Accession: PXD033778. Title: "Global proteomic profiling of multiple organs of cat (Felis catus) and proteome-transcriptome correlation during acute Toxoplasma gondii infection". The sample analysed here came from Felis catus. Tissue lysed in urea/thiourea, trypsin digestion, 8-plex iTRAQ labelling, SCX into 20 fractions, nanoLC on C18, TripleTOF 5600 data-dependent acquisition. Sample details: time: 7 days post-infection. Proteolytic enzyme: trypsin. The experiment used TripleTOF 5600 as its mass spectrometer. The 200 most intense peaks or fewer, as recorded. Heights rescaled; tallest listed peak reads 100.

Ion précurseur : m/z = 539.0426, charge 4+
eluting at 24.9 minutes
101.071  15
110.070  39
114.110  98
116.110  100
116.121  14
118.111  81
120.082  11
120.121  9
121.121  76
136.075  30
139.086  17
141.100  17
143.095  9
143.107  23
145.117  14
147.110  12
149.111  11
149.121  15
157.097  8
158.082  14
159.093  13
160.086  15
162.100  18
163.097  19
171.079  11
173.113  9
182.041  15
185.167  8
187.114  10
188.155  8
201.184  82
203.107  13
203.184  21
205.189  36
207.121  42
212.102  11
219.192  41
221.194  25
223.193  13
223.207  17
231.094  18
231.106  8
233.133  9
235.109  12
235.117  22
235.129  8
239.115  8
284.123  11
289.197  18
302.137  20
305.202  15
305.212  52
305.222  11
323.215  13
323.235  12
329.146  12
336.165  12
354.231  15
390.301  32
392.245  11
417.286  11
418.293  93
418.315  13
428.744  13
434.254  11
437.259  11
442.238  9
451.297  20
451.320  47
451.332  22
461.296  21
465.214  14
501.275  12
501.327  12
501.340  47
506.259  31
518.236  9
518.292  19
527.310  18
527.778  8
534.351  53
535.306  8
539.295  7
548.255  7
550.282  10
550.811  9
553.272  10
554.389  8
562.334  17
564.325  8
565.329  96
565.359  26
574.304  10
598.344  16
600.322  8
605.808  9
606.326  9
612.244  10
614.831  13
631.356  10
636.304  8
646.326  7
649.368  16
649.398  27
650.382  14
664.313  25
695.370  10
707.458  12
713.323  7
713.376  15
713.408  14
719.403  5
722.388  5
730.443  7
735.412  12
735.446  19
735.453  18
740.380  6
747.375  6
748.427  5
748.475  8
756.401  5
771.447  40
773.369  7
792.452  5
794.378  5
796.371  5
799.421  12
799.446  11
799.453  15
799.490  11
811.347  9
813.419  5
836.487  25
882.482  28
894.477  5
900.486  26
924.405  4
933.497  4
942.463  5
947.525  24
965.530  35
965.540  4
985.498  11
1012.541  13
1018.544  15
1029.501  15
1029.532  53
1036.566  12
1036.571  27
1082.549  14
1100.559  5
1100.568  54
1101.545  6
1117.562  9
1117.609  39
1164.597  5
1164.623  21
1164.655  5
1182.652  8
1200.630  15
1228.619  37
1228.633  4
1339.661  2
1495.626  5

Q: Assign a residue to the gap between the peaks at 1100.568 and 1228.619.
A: The separation is 128.051, consistent with glutamine (Q) at residue mass 128.059.

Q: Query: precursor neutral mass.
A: 2152.141 Da, the result of (m/z minus 1.00728) times 4.

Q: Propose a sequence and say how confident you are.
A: [+304.2054]-IM[+15.9949]PHTEAQIVDM[+15.9949]K[+304.2054]
Estimated confidence: 0.99

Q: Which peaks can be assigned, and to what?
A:
immonium Q	101.071
immonium H	110.070
reporter ion	114.110
reporter ion	116.110
reporter ion	116.121
reporter ion	118.111
reporter ion	120.121
reporter ion	121.121
whole tag	305.212
internal-EAQ	329.146
internal-PHT	336.165
a(1)	390.301
b(1)	418.293
y(1)	451.320
b(2)-CH4SO	501.327
b(6)-H2O 2+	506.259
y(6)-H2O 2+	518.292
y(2)-CH4SO	534.351
b(2)	565.329
y(2)	598.344
b(8)-H2O 2+	605.808
y(3)-H2O	695.370
y(3)	713.376
b(4)-CH4SO	735.446
a(4)	771.447
b(4)	799.446
b(5)-CH4SO	836.487
b(5)-H2O	882.482
b(5)	900.486
b(6)-CH4SO	965.530
b(6)	1029.532
y(6)-NH3	1036.566
b(7)-H2O	1082.549
b(7)	1100.568
b(8)-CH4SO	1164.623
a(8)	1200.630
b(8)	1228.619

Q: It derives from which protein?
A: Medium-chain acyl-CoA ligase ACSF2, mitochondrial (ACSF2, A0ABI8ADC0), residues 408 to 420.

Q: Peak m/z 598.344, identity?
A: m/z: 598.344 | Ion: y(2) | Description: the last 2 residues (MK), charge 1+

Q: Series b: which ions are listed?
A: b1, b2, b4, b5, b6, b7 and b8.

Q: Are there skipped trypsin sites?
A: Zero missed sites.